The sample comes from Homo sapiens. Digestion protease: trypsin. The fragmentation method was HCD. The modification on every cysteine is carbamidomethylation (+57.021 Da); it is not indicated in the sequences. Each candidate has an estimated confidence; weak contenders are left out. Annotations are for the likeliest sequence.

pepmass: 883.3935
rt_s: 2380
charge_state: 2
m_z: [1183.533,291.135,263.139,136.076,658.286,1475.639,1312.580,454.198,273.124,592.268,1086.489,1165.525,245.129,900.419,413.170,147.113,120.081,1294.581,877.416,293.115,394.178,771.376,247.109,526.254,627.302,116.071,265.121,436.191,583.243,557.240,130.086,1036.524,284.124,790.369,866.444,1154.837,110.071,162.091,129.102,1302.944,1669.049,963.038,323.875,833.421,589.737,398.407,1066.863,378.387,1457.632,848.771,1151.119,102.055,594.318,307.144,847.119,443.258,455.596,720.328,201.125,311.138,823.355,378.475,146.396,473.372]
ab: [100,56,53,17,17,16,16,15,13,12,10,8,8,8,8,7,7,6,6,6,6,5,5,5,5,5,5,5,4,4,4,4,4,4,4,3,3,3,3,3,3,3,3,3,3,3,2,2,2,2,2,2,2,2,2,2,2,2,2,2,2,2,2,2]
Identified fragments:
y(1)	147.113
y(2)	307.144
y(3)	394.178
y(4)	557.240
y(5)	658.286
y(6)	771.376
y(7)	900.419
y(9)	1086.489
y(10)	1183.533
y(10)^2	592.268
y(11)	1312.580
y(12)	1475.639
b(2)	291.135
b(3)	454.198
b(4)	583.243
y(1)-H2O	129.102
y(1)-NH3	130.086
y(10)-H2O	1165.525
y(11)-H2O	1294.581
y(12)-H2O	1457.632
b(2)-H2O	273.124
b(3)-H2O	436.191
a(1)	116.071
a(2)	263.139
int(TY-H2O)	247.109
int(TY)	265.121
int(EPG)	284.124
int(YE)	293.115
int(FY)	311.138
int(EPGE)	413.170
int(PGEEI)	526.254
int(PGEEIT)	627.302
immonium E	102.055
immonium F	120.081
immonium Y	136.076
Proposed sequence: [+42.0106]-TFYEPGEEITYSCK
P(correct): 0.90
Chemical formula: C79H112N16O28S | Theoretical neutral mass: 1764.7553 Da | Mass error: +9.7 ppm | From protein: Beta-2-glycoprotein 1 (APOH, P02749) | Measured neutral mass: 1764.772 Da